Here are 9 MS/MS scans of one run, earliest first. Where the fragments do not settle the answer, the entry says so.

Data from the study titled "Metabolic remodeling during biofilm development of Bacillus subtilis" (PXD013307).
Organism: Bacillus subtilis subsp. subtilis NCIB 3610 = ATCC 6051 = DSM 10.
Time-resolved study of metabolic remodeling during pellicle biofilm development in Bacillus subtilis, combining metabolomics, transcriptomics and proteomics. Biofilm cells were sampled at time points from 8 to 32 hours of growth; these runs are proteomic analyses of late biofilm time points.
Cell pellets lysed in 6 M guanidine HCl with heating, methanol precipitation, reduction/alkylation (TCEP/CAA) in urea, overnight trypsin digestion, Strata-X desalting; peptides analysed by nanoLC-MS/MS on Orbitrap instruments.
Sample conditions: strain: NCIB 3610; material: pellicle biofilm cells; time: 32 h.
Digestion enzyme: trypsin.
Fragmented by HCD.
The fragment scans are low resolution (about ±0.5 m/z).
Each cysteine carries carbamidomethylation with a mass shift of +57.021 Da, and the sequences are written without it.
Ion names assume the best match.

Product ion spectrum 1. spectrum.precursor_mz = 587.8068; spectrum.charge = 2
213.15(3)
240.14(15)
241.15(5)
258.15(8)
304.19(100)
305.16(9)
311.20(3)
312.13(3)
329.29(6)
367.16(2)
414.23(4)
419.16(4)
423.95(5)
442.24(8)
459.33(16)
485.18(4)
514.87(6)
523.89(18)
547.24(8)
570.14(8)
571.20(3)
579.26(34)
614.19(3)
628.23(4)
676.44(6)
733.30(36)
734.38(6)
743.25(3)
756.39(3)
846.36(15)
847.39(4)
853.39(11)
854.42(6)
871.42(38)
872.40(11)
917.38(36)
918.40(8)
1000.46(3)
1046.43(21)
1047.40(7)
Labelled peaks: y2 (304.19); y3 (419.16); y4 (547.24); y5 (676.44); y6 (733.30); y6(2+) (367.16); y7 (846.36); y8 (917.38); y8(2+) (459.33); y9 (1046.43); y9(2+) (523.89); b2 (258.15); b3 (329.29); b4 (442.24); b6 (628.23); b7 (756.39); b8 (871.42); b9 (1000.46); b2-H2O (240.14); b3-H2O (311.20); b8-H2O (853.39); a4 (414.23); precursor-H2O(2+) (579.26); y6 isotope (734.38); y7 isotope (847.39); b8 isotope (872.40); y8 isotope (918.40); y9 isotope (1047.40)
Interpretation: KEALGEKDER [0.99]
Theoretical neutral mass: 1173.5990 Da
Precursor mass error: +0.1 ppm
Intensity explained: 89%
Backbone bonds with an ion: 9 of 9
Precursor neutral mass: 1173.599 Da

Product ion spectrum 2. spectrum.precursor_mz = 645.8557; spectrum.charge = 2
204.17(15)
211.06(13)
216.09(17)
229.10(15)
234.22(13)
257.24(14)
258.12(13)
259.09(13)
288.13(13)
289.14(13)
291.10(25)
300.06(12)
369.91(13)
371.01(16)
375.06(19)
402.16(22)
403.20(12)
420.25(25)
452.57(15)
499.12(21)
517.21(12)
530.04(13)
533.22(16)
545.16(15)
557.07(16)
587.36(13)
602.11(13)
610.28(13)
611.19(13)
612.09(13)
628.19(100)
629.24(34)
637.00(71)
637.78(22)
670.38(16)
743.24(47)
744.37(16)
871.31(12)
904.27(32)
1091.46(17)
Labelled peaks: y2 (204.17); y3 (291.10); y5 (533.22); y7 (743.24); y10 (1091.46); b3 (257.24); a3 (229.10); b4-H2O or y4-H2O (402.16); y4 or b4 (420.25); y8 or b8 (871.31); precursor-H2O(2+) (637.00); y7 isotope (744.37)
Interpretation: QAGYKPIIESGK [0.99]
Theoretical neutral mass: 1289.6980 Da
Precursor mass error: -0.9 ppm
Intensity explained: 36%
Backbone bonds with an ion: 6 of 11
Precursor neutral mass: 1289.697 Da

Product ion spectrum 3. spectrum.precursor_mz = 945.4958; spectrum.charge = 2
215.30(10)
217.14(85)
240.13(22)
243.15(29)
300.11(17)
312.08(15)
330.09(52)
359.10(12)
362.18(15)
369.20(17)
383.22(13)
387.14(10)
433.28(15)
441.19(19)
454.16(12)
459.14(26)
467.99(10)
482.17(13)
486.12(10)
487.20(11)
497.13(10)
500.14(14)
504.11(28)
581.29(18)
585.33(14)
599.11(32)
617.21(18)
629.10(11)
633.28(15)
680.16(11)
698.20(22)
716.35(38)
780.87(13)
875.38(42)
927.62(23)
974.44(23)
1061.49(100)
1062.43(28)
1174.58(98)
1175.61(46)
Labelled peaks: y3 (362.18); y4 (433.28); y5 (504.11); y6 (633.28); y8 (875.38); y9 (974.44); y10 (1061.49); y11 (1174.58); y15(2+) (780.87); b2 (217.14); b3 (330.09); b4 (459.14); b6 (617.21); y5-NH3 (487.20); b3-H2O (312.08); b4-H2O (441.19); b6-H2O (599.11); b7-H2O (698.20); b7 or y14(2+) (716.35); y10 isotope (1062.43); y11 isotope (1175.61)
Interpretation: SEIEGTVISVNQEAASKK [0.99]
Theoretical neutral mass: 1888.9742 Da
Precursor mass error: +1.5 ppm
Intensity explained: 73%
Backbone bonds with an ion: 12 of 17
Precursor neutral mass: 1888.977 Da

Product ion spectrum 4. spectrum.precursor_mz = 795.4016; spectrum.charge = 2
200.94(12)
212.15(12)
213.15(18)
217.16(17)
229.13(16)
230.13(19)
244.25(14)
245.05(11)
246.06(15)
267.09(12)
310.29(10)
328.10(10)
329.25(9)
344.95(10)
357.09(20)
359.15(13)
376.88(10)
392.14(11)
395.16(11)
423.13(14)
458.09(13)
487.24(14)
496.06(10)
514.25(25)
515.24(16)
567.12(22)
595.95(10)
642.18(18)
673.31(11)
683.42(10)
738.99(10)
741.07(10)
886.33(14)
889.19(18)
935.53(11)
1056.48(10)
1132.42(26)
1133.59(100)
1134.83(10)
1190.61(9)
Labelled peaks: y3 (376.88); y4 (514.25); y5 (642.18); y6 (741.07); y9 (1132.42); y12(2+) (738.99); b2 (229.13); b3 (357.09); b4 (458.09); y2-H2O (230.13); y3-H2O (359.15); a2 (200.94)
Interpretation: LDQTPFFVQHETK [0.99]
Theoretical neutral mass: 1588.7886 Da
Precursor mass error: +0.1 ppm
Intensity explained: 30%
Backbone bonds with an ion: 8 of 12
Precursor neutral mass: 1588.789 Da

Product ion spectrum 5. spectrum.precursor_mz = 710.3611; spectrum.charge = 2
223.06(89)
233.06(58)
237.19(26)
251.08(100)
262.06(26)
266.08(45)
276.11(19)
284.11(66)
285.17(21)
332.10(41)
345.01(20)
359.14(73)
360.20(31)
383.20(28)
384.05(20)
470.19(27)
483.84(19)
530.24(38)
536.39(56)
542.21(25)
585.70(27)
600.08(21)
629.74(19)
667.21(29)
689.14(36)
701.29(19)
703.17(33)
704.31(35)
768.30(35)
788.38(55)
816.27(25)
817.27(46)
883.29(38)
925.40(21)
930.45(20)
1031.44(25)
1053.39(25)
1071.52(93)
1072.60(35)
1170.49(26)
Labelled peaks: y3 (359.14); y6 (703.17); y7 (816.27); y4-NH3 (470.19); y10-H2O(2+) (542.21); y2 or b3 (262.06); precursor-H2O(2+) (701.29)
Interpretation: GFGGATLLSEQPDK [0.90]
Theoretical neutral mass: 1418.7042 Da
Precursor mass error: +2.5 ppm
Intensity explained: 15%
Backbone bonds with an ion: 3 of 13
Precursor neutral mass: 1418.708 Da

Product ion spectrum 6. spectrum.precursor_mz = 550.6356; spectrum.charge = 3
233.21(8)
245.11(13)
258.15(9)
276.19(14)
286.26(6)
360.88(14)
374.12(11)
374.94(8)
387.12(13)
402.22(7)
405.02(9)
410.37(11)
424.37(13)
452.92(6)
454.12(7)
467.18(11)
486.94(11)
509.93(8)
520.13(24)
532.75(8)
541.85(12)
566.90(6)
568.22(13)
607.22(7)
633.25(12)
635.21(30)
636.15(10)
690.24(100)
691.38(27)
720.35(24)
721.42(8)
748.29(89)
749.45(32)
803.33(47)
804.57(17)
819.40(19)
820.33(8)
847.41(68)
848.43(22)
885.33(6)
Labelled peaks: y2 (276.19); y3 (405.02); y4 (520.13); y5 (633.25); y6 (690.24); y7 (803.33); y7(2+) (402.22); b3 (467.18); b5 (635.21); b6 (748.29); b7 (847.41); b7(2+) (424.37); y2-H2O (258.15); y3-H2O (387.12); y8-NH3 (885.33); a5 (607.22); a6 (720.35); b5 isotope (636.15); y6 isotope (691.38); b6 isotope (749.45); b7 isotope (848.43)
Interpretation: FYRPAIVLGIDEEK [0.99]
Theoretical neutral mass: 1648.8825 Da
Precursor mass error: +1.5 ppm
Intensity explained: 75%
Backbone bonds with an ion: 9 of 13
Precursor neutral mass: 1648.885 Da

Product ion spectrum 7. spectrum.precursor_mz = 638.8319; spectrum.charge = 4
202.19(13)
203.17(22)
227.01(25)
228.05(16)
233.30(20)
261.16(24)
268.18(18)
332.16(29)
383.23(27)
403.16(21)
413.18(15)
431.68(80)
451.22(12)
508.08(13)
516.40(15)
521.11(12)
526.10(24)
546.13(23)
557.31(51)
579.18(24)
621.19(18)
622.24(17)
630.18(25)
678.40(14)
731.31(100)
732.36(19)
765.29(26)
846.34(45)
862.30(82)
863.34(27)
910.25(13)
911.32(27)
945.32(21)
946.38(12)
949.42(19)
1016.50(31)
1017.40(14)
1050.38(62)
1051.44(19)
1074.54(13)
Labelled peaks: y3 (451.22); y4 (579.18); y5 (678.40); y6 (765.29); y6(2+) (383.23); y7 (862.30); y7(2+) (431.68); y8 (949.42); y9 (1050.38); b17(2+) (846.34); b5-H2O (413.18); y7 isotope (863.34)
Interpretation: NSGTATEKPSLFGVITSPSVQFER [0.90]
Theoretical neutral mass: 2551.2918 Da
Precursor mass error: +2.6 ppm
Intensity explained: 40%
Backbone bonds with an ion: 7 of 23
Precursor neutral mass: 2551.298 Da

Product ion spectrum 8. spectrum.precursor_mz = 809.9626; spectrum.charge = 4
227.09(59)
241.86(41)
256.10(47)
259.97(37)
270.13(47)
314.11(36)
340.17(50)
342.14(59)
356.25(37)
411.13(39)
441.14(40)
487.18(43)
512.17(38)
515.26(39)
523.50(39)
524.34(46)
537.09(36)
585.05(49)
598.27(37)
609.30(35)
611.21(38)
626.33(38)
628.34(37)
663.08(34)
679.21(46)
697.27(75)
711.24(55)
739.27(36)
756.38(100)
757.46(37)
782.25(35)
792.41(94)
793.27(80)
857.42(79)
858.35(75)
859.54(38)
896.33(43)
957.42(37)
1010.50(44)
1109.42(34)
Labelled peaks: y2 (259.97); y4 (487.18); y7 (756.38); y8 (857.42); b3 (256.10); y7 isotope (757.46)
Interpretation: ALAVNPHAILLDEPTSALDPELVTGVLQVIK [0.60]
Precursor neutral mass: 3235.821 Da

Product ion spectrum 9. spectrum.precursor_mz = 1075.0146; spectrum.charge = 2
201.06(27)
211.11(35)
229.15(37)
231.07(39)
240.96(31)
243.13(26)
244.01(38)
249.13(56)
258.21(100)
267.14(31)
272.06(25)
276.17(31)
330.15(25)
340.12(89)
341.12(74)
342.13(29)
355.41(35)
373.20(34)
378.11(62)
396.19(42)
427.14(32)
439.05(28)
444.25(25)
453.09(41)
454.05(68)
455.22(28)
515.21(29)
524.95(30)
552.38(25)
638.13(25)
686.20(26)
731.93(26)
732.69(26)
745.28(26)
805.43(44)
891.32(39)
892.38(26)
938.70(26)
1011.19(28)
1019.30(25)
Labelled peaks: y2 (276.17); y3 (439.05); y4 (552.38); y7 (891.32); b2 (249.13); b3 (396.19); b6 (805.43); b2-H2O (231.07); b3-H2O (378.11); a4 (515.21); y7 isotope (892.38)
Interpretation: FTFFFDPDQLPLELYEQ [0.90]
Theoretical neutral mass: 2148.0092 Da
Precursor mass error: +2.5 ppm
Intensity explained: 28%
Backbone bonds with an ion: 7 of 16
Precursor neutral mass: 2148.015 Da